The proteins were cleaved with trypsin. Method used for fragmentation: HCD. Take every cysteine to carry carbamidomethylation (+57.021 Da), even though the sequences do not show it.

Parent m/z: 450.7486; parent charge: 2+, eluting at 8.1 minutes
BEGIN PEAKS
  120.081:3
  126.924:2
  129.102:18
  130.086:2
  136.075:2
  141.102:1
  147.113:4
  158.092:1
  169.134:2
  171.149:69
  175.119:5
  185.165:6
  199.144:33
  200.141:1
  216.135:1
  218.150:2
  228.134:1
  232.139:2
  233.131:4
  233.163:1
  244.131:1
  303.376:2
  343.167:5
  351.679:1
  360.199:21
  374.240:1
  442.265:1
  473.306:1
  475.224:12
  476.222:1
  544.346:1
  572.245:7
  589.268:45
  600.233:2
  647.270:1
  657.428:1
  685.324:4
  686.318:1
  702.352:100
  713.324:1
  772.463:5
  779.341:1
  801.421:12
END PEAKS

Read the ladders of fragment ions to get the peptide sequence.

For precursor m/z 450.7486 and charge 2+: neutral mass 899.483 Da.

y ladder (C-terminus first), start = water + proton (19.018):
y1 175.119: +156.101 = R
y2 232.139: +57.020 = G
y3 360.199: +128.060 = Q
y4 475.224: +115.025 = D
y5 589.268: +114.044 = N
y6 702.352: +113.084 = L/I
y7 801.421: +99.069 = V
Gap between the last y ion and the whole peptide (MH+): 99.07 = V

The peptide assignment is VVINDQGR, for which the calculated mass is 899.482 Da. The steps do not tell L from I, so the letters chosen there are not shown by the ladders.

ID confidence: almost certain
Assigned peaks:
y1-NH3	158.09
a2	171.15
y1	175.12
b2	199.14
int IN-CO	200.14
int IN	228.13
y2	232.14
y6 2+	351.68
y3	360.20
y4	475.22
y5-NH3	572.25
y5	589.27
y6-NH3	685.32
y6	702.35
y7	801.42